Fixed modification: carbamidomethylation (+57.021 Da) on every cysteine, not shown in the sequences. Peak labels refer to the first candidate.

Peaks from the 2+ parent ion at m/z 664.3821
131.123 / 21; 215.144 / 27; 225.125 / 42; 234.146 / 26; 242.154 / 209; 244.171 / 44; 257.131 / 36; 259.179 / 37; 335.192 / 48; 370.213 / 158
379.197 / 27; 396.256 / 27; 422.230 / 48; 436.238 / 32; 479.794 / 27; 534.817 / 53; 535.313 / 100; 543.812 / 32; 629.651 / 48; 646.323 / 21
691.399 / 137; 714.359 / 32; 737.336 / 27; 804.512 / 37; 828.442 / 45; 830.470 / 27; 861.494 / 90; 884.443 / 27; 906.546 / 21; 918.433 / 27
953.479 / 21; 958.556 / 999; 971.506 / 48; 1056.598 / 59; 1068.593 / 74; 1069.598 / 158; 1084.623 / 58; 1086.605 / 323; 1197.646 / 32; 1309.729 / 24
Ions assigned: y(10) 958.556; y(11) 1086.605; b(2) 242.154; b(3) 370.213; y(11)-17 1069.598; y(7) 691.399; y(5) 535.313; y(9) 861.494; y(11)-18 1068.593; y(4) 422.230; y(3) 335.192; b(2)-17 225.125; y(11)^2+ 543.812; y(12)-17 1197.646; y(2) 234.146; b(9) 906.546
Best hit: IQQPGIGVISTSK
Est. probability: 99%
Modifications: none; Molecular formula: C58H102N16O19; Calculated mass: 1326.7507 Da; Precursor error: -0.8 ppm; Share of listed intensity explained: 75%; Cleavages seen: 8 of 12; Measured neutral mass: 1326.750 Da

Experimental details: Digestion protease: trypsin.